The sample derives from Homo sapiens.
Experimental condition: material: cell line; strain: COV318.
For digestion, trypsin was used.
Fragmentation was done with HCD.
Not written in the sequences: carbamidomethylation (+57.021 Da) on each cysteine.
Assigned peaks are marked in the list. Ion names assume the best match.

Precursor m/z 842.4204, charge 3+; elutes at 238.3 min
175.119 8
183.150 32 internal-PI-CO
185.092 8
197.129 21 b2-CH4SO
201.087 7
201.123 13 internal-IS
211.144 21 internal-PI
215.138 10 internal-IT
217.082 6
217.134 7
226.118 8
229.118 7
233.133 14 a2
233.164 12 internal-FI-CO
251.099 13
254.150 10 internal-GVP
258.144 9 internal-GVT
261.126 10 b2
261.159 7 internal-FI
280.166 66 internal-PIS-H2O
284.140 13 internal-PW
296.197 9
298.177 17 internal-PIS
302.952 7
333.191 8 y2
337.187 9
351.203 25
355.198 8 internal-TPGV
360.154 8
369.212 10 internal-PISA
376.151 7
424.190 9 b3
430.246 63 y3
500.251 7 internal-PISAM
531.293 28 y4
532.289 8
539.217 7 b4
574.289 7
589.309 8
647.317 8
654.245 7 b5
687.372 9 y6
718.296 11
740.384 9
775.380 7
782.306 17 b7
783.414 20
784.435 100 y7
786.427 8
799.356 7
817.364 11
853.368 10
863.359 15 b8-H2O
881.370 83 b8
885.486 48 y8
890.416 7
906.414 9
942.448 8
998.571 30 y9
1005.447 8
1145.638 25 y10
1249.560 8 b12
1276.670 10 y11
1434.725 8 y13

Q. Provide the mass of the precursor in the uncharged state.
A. 2524.239 Da; that is (m/z − 1.00728) times 3.

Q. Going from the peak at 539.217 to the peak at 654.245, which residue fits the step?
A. The two peaks differ by 115.028; this matches aspartate (D), residue mass 115.027.

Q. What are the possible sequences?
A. M[+15.9949]LYDDAGVPISAMFITPGVTPWK [0.99]

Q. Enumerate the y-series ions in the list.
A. y2, y3, y4, y6, y7, y8, y9, y10, y11 and y13.

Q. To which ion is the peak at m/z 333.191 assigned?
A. That's y2 at m/z 333.191, in other words the last 2 residues (WK), charge 1+.

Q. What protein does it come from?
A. Acid sphingomyelinase-like phosphodiesterase 3b (SMPDL3B, Q92485), residues 285 to 307.